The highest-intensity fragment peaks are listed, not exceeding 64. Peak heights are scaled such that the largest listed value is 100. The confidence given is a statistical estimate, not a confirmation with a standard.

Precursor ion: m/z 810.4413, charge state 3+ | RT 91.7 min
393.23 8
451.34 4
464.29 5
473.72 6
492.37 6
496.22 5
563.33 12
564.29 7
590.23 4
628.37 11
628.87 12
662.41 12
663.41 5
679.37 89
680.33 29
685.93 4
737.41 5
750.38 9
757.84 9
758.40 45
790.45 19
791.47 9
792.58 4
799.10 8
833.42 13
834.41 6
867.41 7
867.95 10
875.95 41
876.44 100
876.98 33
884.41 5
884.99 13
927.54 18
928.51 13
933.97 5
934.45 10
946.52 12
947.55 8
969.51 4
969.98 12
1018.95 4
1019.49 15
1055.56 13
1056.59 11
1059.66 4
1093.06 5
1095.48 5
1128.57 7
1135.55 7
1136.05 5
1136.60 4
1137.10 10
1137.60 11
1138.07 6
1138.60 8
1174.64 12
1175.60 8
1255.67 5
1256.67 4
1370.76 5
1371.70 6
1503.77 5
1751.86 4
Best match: (tmtpro)-TASDPGLLDSLQHQVAVFAR, secure, 99%
Mods: a TMTpro tag on the N-terminus
Calculated monoisotopic mass: 2428.3035 Da
Mass error: -0.6 ppm
Explained intensity: 67%
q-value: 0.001
Source protein: Transcriptional regulator, MarR family (KY5_5098c, A0A291QF24)
Position in protein: 9-28
Protein's organism: Streptomyces formicae
Neutral mass: 2428.302 Da
Peptide ends: one end was not made by the enzyme
Order not shown by the fragments: T1-D4, P5-G6, S10-L11
Assigned peaks: 393.23 y(3); 492.37 y(4); 563.33 y(5); 662.41 y(6); 790.45 y(7); 927.54 y(8); 464.29 y(8)²⁺; 1055.56 y(9); 1255.67 y(11); 628.37 y(11)²⁺; 1370.76 y(12); 685.93 y(12)²⁺; 799.10 y(14)²⁺; 876.44 y(16)²⁺; 679.37 b(4); 833.42 b(6); 946.52 b(7); 1059.66 b(8); 1174.64 b(9); 884.41 b(14)²⁺; 934.45 b(15)²⁺; 969.98 b(16)²⁺; 1019.49 b(17)²⁺; 1093.06 b(18)²⁺; 1128.57 b(19)²⁺; 758.40 b(5)-H2O; 663.41 y(6) isotope; 680.33 b(4) isotope; 791.47 y(7) isotope; 834.41 b(6) isotope; 947.55 b(7) isotope; 1056.59 y(9) isotope; 1175.60 b(9) isotope; 1256.67 y(11) isotope

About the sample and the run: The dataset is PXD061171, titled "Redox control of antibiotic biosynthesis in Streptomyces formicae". Sample: Streptomyces formicae. Sample details: material: whole-cell biomass; medium: SFM agar; time: 5 days growth. Protease: trypsin. Setup: Orbitrap Eclipse, CID. MS2 resolution: low (0.5 m/z tolerance).